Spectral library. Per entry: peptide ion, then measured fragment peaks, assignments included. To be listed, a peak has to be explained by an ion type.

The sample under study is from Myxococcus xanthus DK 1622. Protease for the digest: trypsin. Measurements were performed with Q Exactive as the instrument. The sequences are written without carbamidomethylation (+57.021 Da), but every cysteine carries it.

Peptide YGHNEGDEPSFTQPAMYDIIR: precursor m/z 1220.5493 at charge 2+
2082.958  17 y18+;
1968.897  17 y17+;
1951.869  5 y17-NH3+;
1950.893  2 y17-H2O+;
1839.866  25 y16+;
1782.845  9 y15+;
1667.812  30 y14+;
1650.791  6 y14-NH3+;
1649.810  8 y14-H2O+;
1538.767  100 y13+;
1521.747  4 y13-NH3+;
1462.581  20 b13+;
1444.573  8 b13-H2O+;
1441.712  9 y12+;
1354.673  12 y11+;
1334.530  6 b12+;
1233.483  7 b11+;
1212.038  25 parent-NH3++;
1207.615  26 y10+;
1110.506  20 y19++;
1106.566  17 y9+;
1101.994  6 y19-NH3++;
1089.542  7 y9-NH3+;
1086.418  5 b10+;
978.508  83 y8+;
902.326  62 b8+;
885.303  16 b8-NH3+;
884.310  10 b8-H2O+;
881.449  5 y7+;
874.333  9 a8+;
810.413  11 y6+;
773.283  32 b7+;
756.267  8 b7-NH3+;
755.275  5 b7-H2O+;
679.377  14 y5+;
658.259  9 b6+;
601.237  29 b5+;
584.211  4 b5-NH3+;
583.221  3 b5-H2O+;
573.241  5 a5+;
516.312  10 y4+;
472.195  24 b4+;
444.197  6 a4+;
438.174  6 internal GHNE;
401.287  30 y3+;
381.150  2 internal HNE;
358.151  42 b3+;
340.141  12 b3-H2O+;
309.130  2 internal GHN;
288.202  7 y2+;
252.108  12 internal HN;
175.119  26 y1+
Est. probability: 99%

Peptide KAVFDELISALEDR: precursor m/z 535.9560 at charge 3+
803.429  54 b7+;
775.436  6 a7+;
690.342  100 b6+;
603.307  19 y5+;
532.273  32 y4+;
419.189  18 y3+;
290.146  9 y2+;
183.115  6 b2-NH3+;
175.119  41 y1+;
171.113  8 internal AV;
159.077  5 internal SA;
143.118  10 internal AV-CO;
120.081  42 immonium F
Est. probability: 99%